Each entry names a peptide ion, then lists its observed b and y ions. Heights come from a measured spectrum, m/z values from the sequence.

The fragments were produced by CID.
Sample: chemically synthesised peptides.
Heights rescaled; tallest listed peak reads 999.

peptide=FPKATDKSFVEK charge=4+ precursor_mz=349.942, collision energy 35
<pre>
147.113/10 = y1
276.155/10 = y2
341.515/70 = b9+++
369.213/20 = y6++
375.224/20 = y3
384.880/20 = y10+++
417.231/999 = y11+++
426.727/30 = y7++
477.251/20 = y8++
511.769/10 = b9++
512.769/40 = y9++
561.303/40 = b10++
576.817/20 = y10++
609.324/10 = y5
</pre>

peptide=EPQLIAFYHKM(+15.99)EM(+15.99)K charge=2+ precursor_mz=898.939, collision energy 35
<pre>
423.191/43 = y3
570.226/174 = y4
581.329/87 = b5
652.366/87 = b6
698.321/130 = y5
721.862/43 = y11++
752.369/87 = b12++
785.891/174 = y12++
799.435/87 = b7
825.886/999 = b13++
834.418/999 = y13++
835.380/521 = y6
962.498/87 = b8
998.443/174 = y7
1099.557/87 = b9
1145.512/217 = y8
1216.549/391 = y9
1227.652/87 = b10
1329.633/87 = y10
1503.730/87 = b12
</pre>

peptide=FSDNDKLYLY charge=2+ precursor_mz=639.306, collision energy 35
<pre>
182.081/100 = y1
235.108/30 = b2
295.165/340 = y2
350.135/20 = b3
458.229/100 = y3
464.178/30 = b4
492.227/200 = b8++
522.256/20 = y8++
548.769/909 = b9++
571.313/20 = y4
579.205/190 = b5
699.408/60 = y5
707.299/70 = b6
814.435/40 = y6
820.384/170 = b7
928.477/50 = y7
983.447/759 = b8
1043.504/120 = y8
1096.531/999 = b9
1130.536/40 = y9
</pre>

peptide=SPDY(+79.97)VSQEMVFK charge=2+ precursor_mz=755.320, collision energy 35
<pre>
294.181/180 = y2
300.119/100 = b3
391.199/20 = y6++
393.250/150 = y3
434.715/10 = y7++
524.290/200 = y4
543.149/330 = b4
605.764/30 = y9++
642.217/480 = b5
653.333/200 = y5
663.278/120 = y10++
711.804/480 = y11++
729.249/190 = b6
781.391/170 = y6
857.308/130 = b7
868.423/999 = y7
967.492/559 = y8
986.350/120 = b8
1117.391/160 = b9
1210.521/140 = y9
1216.459/220 = b10
1325.548/160 = y10
1363.528/110 = b11
</pre>

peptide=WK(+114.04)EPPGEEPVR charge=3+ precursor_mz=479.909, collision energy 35
<pre>
175.119/150 = y1
186.124/90 = y3++
215.116/20 = b2++
250.645/20 = y4++
274.187/30 = y2
315.166/60 = y5++
328.164/140 = b4++
343.677/20 = y6++
371.240/999 = y3
376.690/330 = b5++
392.203/180 = y7++
405.201/290 = b6++
429.224/130 = b2
440.730/619 = y8++
469.722/839 = b7++
500.283/699 = y4
505.251/70 = y9++
534.243/939 = b8++
558.267/390 = b3
582.770/30 = b9++
626.320/350 = y10++
629.325/160 = y5
632.304/60 = b10++
655.320/200 = b4
686.347/330 = y6
752.373/20 = b5
783.400/60 = y7
809.394/120 = b6
938.437/80 = b7
1067.479/30 = b8
</pre>

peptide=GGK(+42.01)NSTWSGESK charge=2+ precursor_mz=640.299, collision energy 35
<pre>
234.145/310 = y2
285.156/689 = b3
363.187/50 = y3
399.199/230 = b4
420.209/380 = y4
441.204/20 = y8++
486.231/160 = b5
507.241/949 = y5
567.247/10 = b11++
583.278/470 = y10++
587.278/140 = b6
611.789/50 = y11++
693.320/659 = y6
773.358/220 = b7
794.368/569 = y7
860.390/130 = b8
881.400/769 = y8
917.411/30 = b9
995.443/999 = y9
1046.454/340 = b10
1133.486/100 = b11
</pre>

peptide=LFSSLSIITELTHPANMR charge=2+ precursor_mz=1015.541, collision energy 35
<pre>
306.159/20 = y2
348.192/30 = b3
420.202/40 = y3
435.224/30 = b4
491.239/30 = y4
548.308/60 = b5
585.290/20 = y10++
588.292/999 = y5
635.340/40 = b6
641.832/20 = y11++
725.351/629 = y6
741.890/130 = y13++
748.424/40 = b7
770.424/30 = b14++
798.432/50 = y14++
805.943/20 = b15++
826.399/470 = y7
841.948/80 = y15++
861.508/60 = b8
885.464/110 = y16++
939.483/470 = y8
958.999/170 = y17++
962.556/60 = b9
1068.526/280 = y9
1091.598/60 = b10
1169.573/719 = y10
1204.682/60 = b11
1282.657/909 = y11
1305.730/120 = b12
1395.741/200 = y12
1442.789/699 = b13
1482.773/450 = y13
1595.857/40 = y14
1610.879/60 = b15
1682.889/20 = y15
1724.922/30 = b16
1769.921/30 = y16
1855.962/30 = b17
</pre>

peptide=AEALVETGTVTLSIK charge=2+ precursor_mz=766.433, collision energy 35
<pre>
260.197/20 = y2
272.124/80 = b3
347.229/200 = y3
385.208/150 = b4
460.313/110 = y4
484.277/280 = b5
524.798/20 = y10++
561.361/320 = y5
574.332/10 = y11++
613.319/190 = b6
630.874/40 = y12++
660.429/120 = y6
666.393/100 = y13++
714.367/340 = b7
761.477/40 = y7
818.498/629 = y8
872.436/80 = b9
919.546/440 = y9
971.504/120 = b10
1048.589/999 = y10
1072.552/80 = b11
1147.657/490 = y11
1185.636/90 = b12
1260.741/40 = y12
1272.668/60 = b13
1331.778/30 = y13
1385.752/80 = b14
</pre>

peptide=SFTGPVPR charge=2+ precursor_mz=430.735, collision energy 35
<pre>
175.119/150 = y1
235.108/470 = b2
272.172/150 = y2
313.685/230 = y6++
336.155/220 = b3
371.240/20 = y3
387.219/20 = y7++
393.177/160 = b4
468.293/310 = y4
525.314/420 = y5
589.298/80 = b6
626.362/999 = y6
686.351/10 = b7
</pre>